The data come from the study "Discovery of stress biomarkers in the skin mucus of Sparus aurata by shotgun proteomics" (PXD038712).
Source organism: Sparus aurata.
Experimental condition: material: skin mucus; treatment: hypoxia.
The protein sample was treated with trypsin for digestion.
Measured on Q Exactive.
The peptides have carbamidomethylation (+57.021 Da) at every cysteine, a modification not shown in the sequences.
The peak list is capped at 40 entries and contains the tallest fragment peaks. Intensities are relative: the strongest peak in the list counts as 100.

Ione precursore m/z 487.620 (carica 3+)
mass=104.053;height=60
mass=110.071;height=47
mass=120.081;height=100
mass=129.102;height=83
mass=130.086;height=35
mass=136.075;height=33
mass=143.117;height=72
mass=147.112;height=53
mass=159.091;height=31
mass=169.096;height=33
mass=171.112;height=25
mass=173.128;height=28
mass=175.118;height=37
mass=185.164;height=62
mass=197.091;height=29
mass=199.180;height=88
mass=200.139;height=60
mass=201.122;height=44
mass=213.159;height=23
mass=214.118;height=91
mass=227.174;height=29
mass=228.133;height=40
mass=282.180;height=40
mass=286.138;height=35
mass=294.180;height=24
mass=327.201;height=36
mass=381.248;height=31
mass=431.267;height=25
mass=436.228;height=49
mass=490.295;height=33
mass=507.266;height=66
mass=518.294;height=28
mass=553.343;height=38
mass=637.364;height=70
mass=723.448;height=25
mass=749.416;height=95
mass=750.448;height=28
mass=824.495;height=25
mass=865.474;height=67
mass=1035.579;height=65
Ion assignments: y1 +K 147.112 | y2 +F 294.180 | y1-H2O 129.102 | y1-NH3 130.086 | F immonium 120.081
Potential peptides: {"IAQAVTLTVAQAFK": "60%"}